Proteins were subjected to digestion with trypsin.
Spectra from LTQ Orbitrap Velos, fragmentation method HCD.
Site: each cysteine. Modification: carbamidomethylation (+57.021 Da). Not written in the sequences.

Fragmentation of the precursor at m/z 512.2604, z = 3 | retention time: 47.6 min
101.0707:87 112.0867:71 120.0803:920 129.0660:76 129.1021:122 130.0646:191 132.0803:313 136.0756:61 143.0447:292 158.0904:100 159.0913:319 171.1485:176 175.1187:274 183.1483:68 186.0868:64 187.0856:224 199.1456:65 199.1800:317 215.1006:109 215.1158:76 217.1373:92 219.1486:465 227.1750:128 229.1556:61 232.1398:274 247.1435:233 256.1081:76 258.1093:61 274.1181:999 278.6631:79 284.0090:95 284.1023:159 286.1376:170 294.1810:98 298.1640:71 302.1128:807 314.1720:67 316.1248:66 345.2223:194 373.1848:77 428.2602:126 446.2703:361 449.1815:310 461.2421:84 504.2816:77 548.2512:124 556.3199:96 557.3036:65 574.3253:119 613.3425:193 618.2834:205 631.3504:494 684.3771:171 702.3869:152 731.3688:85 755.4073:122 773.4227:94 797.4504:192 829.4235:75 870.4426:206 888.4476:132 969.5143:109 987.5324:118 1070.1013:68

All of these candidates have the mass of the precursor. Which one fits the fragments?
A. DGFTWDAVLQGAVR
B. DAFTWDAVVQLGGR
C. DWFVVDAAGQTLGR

Which one? C, DWFVVDAAGQTLGR.

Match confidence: very high, 99%
Matched peaks: 101.0707 = imm(Q), 112.0867 = imm(R-NH3), 120.0803 = imm(F), 129.0660 = int AG, 158.0904 = y1-NH3+, 159.0913 = imm(W), 171.1485 = int VV-CO, 175.1187 = y1+, 186.0868 = int GQ, 199.1456 = int VV, 215.1006 = int VD, 215.1158 = y2-NH3+, 219.1486 = int FV-CO, 232.1398 = y2+, 247.1435 = int FV, 258.1093 = int DAA, 274.1181 = a2+, 278.6631 = y5-H2O++, 284.1023 = b2-H2O+, 286.1376 = int VDA, 302.1128 = b2+, 314.1720 = int VVD, 345.2223 = y3+, 428.2602 = y4-H2O+, 446.2703 = y4+, 449.1815 = b3+, 548.2512 = b4+, 556.3199 = y5-H2O+, 557.3036 = y5-NH3+, 574.3253 = y5+, 613.3425 = y6-H2O+, 631.3504 = y6+, 684.3771 = y7-H2O+, 702.3869 = y7+, 755.4073 = y8-H2O+, 773.4227 = y8+, 870.4426 = y9-H2O+, 888.4476 = y9+, 969.5143 = y10-H2O+